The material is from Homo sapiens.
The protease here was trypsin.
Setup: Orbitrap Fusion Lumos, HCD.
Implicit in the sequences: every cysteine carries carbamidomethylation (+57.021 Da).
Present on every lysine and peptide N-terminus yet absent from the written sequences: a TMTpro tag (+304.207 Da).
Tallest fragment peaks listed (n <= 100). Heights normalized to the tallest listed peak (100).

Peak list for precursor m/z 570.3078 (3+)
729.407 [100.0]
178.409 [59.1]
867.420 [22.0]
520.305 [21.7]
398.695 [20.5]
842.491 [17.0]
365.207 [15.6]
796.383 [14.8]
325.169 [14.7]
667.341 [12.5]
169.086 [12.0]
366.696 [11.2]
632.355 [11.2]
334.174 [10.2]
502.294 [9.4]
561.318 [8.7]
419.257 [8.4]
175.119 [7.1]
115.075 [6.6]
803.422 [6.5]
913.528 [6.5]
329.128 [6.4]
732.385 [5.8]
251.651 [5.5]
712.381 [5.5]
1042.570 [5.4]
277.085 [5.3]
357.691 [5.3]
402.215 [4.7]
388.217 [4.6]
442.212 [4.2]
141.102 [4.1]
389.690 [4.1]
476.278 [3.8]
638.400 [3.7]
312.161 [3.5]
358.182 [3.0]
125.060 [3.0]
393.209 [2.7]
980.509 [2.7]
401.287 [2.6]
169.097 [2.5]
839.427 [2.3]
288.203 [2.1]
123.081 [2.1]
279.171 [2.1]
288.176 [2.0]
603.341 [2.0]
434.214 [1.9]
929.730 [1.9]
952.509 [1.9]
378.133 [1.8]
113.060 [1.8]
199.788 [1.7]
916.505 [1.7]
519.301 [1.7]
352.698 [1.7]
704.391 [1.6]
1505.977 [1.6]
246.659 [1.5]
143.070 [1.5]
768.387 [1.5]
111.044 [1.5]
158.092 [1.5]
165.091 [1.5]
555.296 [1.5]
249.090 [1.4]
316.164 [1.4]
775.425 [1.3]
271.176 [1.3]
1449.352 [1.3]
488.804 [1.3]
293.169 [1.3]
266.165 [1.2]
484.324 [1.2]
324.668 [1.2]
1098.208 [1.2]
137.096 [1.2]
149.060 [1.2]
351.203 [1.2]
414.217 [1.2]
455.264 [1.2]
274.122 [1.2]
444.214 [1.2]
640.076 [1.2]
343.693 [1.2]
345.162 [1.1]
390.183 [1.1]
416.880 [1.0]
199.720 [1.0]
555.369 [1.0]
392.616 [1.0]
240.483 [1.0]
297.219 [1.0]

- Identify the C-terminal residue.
  The residue is arginine (R).

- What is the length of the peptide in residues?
  The peptide has 12 residues.

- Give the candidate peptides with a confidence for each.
  * NTM[Oxidation]EALPACLLR: 99%

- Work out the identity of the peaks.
  int. PA-CO: 141.102
y1-NH3: 158.092
int. PA: 169.097
y1: 175.119
int. TM[Oxidation]: 249.090
y2-NH3: 271.176
int. CL: 274.122
int. M[Oxidation]E: 277.085
y2: 288.203
int. PAC: 329.128
y6++: 365.207
int. TM[Oxidation]E: 378.133
y3: 401.287
b1: 419.257
int. LPAC: 442.212
b2-H2O: 502.294
b2: 520.305
int. PACLL: 555.296
y4: 561.318
b3-CH4SO: 603.341
y5: 632.355
b3: 667.341
y6-NH3: 712.381
y6: 729.407
b4-CH4SO: 732.385
a4: 768.387
b4: 796.383
b5-CH4SO: 803.422
a5: 839.427
y7: 842.491
b5: 867.420
y8: 913.528
b6-CH4SO: 916.505
a6: 952.509
b6: 980.509
y9: 1042.570

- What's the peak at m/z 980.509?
  m/z 980.509 is assigned as b6, that is, the first 6 residues (NTMEAL), charge 1+.

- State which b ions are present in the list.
  b1, b2, b3, b4, b5 and b6.

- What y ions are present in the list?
  y1, y2, y3, y4, y5, y6, y7, y8 and y9.

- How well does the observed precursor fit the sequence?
  The calculated m/z is 570.3064, so the error is +2.5 ppm.